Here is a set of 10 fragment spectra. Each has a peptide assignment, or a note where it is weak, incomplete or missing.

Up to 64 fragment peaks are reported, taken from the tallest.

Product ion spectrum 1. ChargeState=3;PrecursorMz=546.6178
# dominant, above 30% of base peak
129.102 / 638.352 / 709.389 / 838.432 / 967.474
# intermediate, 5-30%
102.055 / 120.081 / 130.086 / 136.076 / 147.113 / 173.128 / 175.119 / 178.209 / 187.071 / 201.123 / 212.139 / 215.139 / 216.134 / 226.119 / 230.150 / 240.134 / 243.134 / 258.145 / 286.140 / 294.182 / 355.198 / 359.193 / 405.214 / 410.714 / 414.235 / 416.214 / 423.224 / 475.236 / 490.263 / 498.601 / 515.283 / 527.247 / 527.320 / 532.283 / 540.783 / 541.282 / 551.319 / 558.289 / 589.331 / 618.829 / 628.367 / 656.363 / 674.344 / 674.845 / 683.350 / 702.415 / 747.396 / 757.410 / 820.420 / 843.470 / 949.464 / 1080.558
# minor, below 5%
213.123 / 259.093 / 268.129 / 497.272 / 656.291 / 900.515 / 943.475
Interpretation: (+42.01)-TKEGVLEEASKEFK selected as M+1
Estimated probability: 90%
Mods: acetylation on the N-terminus
Chemical formula: C72H117N17O26
Calculated monoisotopic mass: 1635.8356 Da
Fragment assignments: y(1)-H2O at 129.102 | y(7) at 838.432 | y(6) at 709.389 | y(8) at 967.474 | y(5) at 638.352 | y(2) at 294.182 | immonium E at 102.055 | y(12)²⁺ at 683.350 | y(1) at 147.113 | immonium F at 120.081 | y(9) at 1080.558 | internal-KE-CO at 230.150 | internal-EGV at 286.140 | y(11)²⁺ at 618.829 | y(8)-H2O at 949.464 | internal-LE at 243.134 | y(1)-NH3 at 130.086 | y(7)-H2O at 820.420 | internal-EG at 187.071 | y(3)-H2O at 405.214 | internal-KEGV at 414.235 | y(13)²⁺ at 747.396 | y(9)²⁺ isotope at 541.282 | y(12)-H2O²⁺ isotope at 674.845 | internal-KE-H2O at 240.134 | y(9)²⁺ at 540.783 | y(12)-H2O²⁺ at 674.344 | y(4) at 551.319 | y(3) at 423.224 | internal-EASK at 416.214 | y(7)-H2O²⁺ at 410.714 | internal-SK at 216.134 | internal-KE at 258.145 | internal-LE-CO at 215.139 | y(8)-H2O²⁺ at 475.236 | y(13)³⁺ at 498.601 | y(6)²⁺ at 355.198 | internal-EE at 259.093 | internal-EGV-H2O at 268.129

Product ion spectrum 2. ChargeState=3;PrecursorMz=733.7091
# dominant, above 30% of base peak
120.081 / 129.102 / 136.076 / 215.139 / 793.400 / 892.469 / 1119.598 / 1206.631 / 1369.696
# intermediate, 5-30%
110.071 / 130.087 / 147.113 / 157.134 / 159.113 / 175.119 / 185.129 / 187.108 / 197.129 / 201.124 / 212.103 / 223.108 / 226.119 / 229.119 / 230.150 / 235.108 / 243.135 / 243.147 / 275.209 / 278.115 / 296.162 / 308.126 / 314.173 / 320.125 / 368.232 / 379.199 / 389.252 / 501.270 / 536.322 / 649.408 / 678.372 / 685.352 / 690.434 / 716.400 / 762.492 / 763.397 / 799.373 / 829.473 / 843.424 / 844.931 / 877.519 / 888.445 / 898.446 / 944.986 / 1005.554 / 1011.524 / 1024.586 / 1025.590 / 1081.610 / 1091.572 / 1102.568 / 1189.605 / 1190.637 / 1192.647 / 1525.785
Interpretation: (+42.01)-TKIDLNDM(+15.99)QGFDILFNKK selected as M+1
Estimated probability: 55%
Other possibilities: (+42.01)-TKIDLN(+0.98)DM(+15.99)QGFDILFNKK (prob. 40%)
Fragment assignments for the first candidate: y(1)-H2O at 129.102 | immonium F at 120.081 | y(9) at 1081.610 | y(5) at 649.408 | y(7) at 877.519 | y(4) at 536.322 | y(3) at 389.252 | y(6) at 762.492 | y(2) at 275.209 | y(1) at 147.113 | y(15)-H2O²⁺ at 898.446 | internal-GFD at 320.125 | y(8) isotope at 1025.590 | y(1)-NH3 at 130.087 | y(10)-NH3 at 1192.647 | y(8) at 1024.586

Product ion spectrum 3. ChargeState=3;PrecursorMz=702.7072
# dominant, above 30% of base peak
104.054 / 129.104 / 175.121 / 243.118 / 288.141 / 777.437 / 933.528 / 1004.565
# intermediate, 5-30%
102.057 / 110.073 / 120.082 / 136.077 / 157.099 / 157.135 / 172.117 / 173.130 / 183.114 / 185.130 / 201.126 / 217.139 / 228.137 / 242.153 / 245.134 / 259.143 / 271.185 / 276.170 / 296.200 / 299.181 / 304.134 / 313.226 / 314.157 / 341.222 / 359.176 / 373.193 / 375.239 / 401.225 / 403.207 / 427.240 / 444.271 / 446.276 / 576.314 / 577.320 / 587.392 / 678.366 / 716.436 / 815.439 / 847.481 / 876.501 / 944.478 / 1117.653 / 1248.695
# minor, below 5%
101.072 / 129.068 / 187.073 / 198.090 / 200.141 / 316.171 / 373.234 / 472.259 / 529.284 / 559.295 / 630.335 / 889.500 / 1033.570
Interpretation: (+42.01)-WTWGKGVMLAGVVTMAVTR selected as M+1
Estimated probability: 98%
Mods: acetylation on the N-terminus
Chemical formula: C96H153N25O24S2
Calculated monoisotopic mass: 2104.0962 Da
Fragment assignments: y(9) at 933.528 | y(10) at 1004.565 | immonium M at 104.054 | y(7) at 777.437 | internal-TW at 288.141 | internal-GV-CO at 129.104 | y(1) at 175.121 | internal-ML-CO at 217.139 | y(6) at 678.366 | y(11) at 1117.653 | internal-GV at 157.099 | y(8) at 876.501 | internal-AGV at 228.137 | internal-ML at 245.134 | y(5) at 577.320 | internal-LAG at 242.153 | y(2) at 276.170 | y(4) at 446.276 | y(2)-NH3 at 259.143 | internal-LAGV at 341.222 | internal-VT at 201.126 | internal-LA at 185.130 | internal-VT-H2O at 183.114 | internal-VTMA at 403.207 | internal-GVML at 401.225 | internal-TMA at 304.134 | internal-LA-CO at 157.135 | internal-MLAG at 373.193 | y(3) at 375.239 | internal-VT-CO at 173.130 | y(12) at 1248.695 | internal-MLA at 316.171 | internal-AG-CO at 101.072 | internal-AG at 129.068

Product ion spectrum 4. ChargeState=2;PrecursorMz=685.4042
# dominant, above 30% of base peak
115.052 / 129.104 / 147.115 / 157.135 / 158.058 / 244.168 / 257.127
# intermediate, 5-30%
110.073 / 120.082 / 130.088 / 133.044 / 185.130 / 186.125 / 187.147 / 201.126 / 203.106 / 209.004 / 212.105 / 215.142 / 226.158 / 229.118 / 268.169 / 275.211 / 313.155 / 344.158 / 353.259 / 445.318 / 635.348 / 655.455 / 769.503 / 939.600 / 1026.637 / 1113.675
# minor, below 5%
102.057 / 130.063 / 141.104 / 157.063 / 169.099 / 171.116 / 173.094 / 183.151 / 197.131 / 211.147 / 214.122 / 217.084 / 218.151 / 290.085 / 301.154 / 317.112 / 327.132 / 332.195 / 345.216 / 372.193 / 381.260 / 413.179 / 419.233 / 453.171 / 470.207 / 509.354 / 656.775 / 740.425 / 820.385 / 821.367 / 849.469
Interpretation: (+42.01)-N(+0.98)VSSGINPIGIKK
Estimated probability: 70%
Other possibilities: (+42.01)-NVSSGINPIGIKK selected as M+1 (prob. 20%)
Fragment assignments for the first candidate: y(1)-H2O at 129.104 | y(1) at 147.115 | y(11) at 1113.675 | y(6) at 655.455 | y(2) at 275.211 | y(10) at 1026.637 | a(2) at 229.118 | y(4) at 445.318 | y(9) at 939.600 | y(1)-NH3 at 130.088 | y(7) at 769.503 | internal-PIG at 268.169 | internal-PIGIK at 509.354 | internal-PIGI at 381.260 | b(4)-H2O at 413.179 | internal-SGIN at 372.193

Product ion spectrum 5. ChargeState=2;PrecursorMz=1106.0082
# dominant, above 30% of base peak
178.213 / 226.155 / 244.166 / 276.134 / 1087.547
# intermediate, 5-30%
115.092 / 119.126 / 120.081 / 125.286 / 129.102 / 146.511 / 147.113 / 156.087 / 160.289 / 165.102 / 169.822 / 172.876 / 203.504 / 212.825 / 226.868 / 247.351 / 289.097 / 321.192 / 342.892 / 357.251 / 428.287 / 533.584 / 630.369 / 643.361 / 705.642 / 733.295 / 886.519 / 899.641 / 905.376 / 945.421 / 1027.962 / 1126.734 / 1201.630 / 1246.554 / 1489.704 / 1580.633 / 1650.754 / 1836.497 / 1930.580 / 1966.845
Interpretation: no peptide assigned

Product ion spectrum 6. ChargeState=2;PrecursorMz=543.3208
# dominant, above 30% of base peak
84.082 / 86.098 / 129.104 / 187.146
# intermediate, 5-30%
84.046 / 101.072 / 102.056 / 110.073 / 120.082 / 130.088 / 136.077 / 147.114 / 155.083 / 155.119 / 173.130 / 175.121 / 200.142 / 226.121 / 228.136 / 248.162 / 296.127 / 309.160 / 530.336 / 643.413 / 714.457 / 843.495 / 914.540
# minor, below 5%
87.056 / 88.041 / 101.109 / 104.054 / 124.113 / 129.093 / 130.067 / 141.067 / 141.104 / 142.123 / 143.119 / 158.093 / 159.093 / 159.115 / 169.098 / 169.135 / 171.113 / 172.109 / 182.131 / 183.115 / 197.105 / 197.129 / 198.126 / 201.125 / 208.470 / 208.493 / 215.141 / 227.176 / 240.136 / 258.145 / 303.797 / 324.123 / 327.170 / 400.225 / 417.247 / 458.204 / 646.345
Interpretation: none found

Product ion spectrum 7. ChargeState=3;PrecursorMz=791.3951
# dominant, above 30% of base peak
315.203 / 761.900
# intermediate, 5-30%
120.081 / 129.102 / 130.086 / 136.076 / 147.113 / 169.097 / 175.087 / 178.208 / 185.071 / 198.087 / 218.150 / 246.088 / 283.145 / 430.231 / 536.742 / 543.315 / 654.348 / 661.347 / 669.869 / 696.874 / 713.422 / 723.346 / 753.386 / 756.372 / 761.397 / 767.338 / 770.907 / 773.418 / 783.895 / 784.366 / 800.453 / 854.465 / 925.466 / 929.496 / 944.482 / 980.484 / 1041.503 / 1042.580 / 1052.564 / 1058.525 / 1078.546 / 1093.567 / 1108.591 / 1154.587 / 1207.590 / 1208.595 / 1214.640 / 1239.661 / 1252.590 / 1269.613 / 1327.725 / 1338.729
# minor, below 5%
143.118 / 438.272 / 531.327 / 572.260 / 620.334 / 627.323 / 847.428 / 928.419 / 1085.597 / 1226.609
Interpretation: no confident match

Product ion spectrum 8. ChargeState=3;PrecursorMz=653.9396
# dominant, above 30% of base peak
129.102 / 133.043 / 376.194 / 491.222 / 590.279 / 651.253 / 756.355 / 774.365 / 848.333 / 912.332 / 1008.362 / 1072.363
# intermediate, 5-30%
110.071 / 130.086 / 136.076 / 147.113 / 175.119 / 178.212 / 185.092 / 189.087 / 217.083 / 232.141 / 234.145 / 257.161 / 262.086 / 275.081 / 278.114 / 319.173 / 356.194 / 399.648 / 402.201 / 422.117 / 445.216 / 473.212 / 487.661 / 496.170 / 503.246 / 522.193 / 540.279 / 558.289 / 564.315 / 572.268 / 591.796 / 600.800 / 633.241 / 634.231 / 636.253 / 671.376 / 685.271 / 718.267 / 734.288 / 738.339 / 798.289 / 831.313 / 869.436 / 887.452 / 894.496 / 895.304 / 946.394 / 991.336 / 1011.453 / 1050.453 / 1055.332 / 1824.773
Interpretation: SEKGTSPSIC(+57.02)NM(+15.99)C(+57.02)N(+0.98)GSGR selected as M+1
Estimated probability: 99%
Mods: carbamidomethylation on C10, oxidation on M12, carbamidomethylation on C13 and deamidation on N14
Chemical formula: C73H123N25O32S3
Calculated monoisotopic mass: 1957.7928 Da
Fragment assignments: y(4) at 376.194 | y(5) at 491.222 | y(6) at 651.253 | b(8)-H2O at 756.355 | b(8) at 774.365 | y(9)-CH4SO at 1008.362 | immonium C(cam) at 133.043 | y(8)-CH4SO at 848.333 | b(6) at 590.279 | y(9) at 1072.363 | y(8) at 912.332 | y(7) at 798.289 | y(7)-CH4SO at 734.288 | b(6)-H2O at 572.268 | y(3) at 319.173 | b(9) at 887.452 | y(9)-NH3 at 1055.332 | a(2) at 189.087 | internal-NM(+15.99) at 262.086 | y(2) at 232.141 | y(6)-NH3 at 634.231 | y(1) at 175.119 | y(7)²⁺ at 399.648 | b(5) at 503.246 | b(9)-H2O at 869.436 | internal-C(+57.02)NM(+15.99) at 422.117 | y(8)-NH3 at 895.304 | internal-SP at 185.092 | y(6)-H2O at 633.241 | b(2) at 217.083 | y(5)-H2O at 473.212 | internal-C(+57.02)N at 275.081 | y(12)²⁺ at 685.271 | b(4) at 402.201

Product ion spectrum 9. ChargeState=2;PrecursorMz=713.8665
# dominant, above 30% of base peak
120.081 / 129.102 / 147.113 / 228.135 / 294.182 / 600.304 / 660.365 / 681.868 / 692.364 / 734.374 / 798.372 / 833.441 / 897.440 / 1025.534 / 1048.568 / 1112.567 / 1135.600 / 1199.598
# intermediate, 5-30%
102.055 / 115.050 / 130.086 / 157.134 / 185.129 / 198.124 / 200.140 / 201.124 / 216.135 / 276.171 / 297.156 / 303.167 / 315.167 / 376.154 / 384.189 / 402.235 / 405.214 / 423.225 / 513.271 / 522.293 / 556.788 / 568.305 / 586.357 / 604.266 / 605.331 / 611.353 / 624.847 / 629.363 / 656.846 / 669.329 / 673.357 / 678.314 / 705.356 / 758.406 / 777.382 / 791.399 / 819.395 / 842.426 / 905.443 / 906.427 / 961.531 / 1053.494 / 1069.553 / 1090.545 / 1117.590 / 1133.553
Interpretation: (+42.01)-AISSKVEM(+15.99)VEFK selected as M+1
Estimated probability: 90%
Mods: acetylation on the N-terminus and oxidation on M8
Chemical formula: C63H104N14O21S
Calculated monoisotopic mass: 1424.7221 Da
Fragment assignments: y(2) at 294.182 | y(1)-H2O at 129.102 | y(10)-CH4SO at 1135.600 | y(10) at 1199.598 | y(7) at 897.440 | y(7)-CH4SO at 833.441 | y(6) at 798.372 | y(1) at 147.113 | y(10)²⁺ at 600.304 | y(9) at 1112.567 | y(9)-CH4SO at 1048.568 | immonium F at 120.081 | y(6)-CH4SO at 734.374 | y(8) at 1025.534 | y(8)-CH4SO at 961.531 | y(10)-CH4SO²⁺ at 568.305 | y(11)²⁺ at 656.846 | y(3) at 423.225 | y(3)-H2O at 405.214 | y(8)²⁺ at 513.271 | y(1)-NH3 at 130.086 | y(5)-CH4SO at 605.331 | y(5) at 669.329 | internal-SSK at 303.167 | y(11)-CH4SO²⁺ at 624.847 | y(4) at 522.293 | internal-VEM(+15.99) at 376.154 | y(9)²⁺ at 556.788 | y(2)-H2O at 276.171 | internal-SSKV at 402.235 | immonium E at 102.055

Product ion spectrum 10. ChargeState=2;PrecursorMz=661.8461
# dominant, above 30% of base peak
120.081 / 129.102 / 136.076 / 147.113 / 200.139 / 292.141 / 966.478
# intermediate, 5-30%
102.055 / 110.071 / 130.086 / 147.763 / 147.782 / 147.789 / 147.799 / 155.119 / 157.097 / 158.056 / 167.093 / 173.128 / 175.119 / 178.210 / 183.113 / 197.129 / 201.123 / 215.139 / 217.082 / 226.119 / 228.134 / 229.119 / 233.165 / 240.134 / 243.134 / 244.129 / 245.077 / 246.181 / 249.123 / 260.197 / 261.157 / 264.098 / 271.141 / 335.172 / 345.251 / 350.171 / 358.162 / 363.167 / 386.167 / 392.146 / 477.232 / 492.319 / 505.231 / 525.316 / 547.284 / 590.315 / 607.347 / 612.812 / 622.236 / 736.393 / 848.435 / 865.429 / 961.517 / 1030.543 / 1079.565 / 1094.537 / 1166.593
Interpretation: (+42.01)-ISLTEEDFVVK selected as M+1
Estimated probability: 90%
Mods: acetylation on the N-terminus
Chemical formula: C60H96N12O21
Calculated monoisotopic mass: 1320.6813 Da
Fragment assignments: y(1)-H2O at 129.102 | y(8) at 966.478 | immonium F at 120.081 | y(1) at 147.113 | y(10) at 1166.593 | y(7) at 865.429 | y(2) at 246.181 | y(1)-NH3 at 130.086 | y(5)-NH3 at 590.315 | y(9) at 1079.565 | a(2) at 215.139 | internal-EDF at 392.146 | y(6) at 736.393 | y(4) at 492.319 | y(3) at 345.251 | immonium E at 102.055 | y(5) at 607.347 | b(2) at 243.134

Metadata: The sample analysed here came from Borreliella burgdorferi.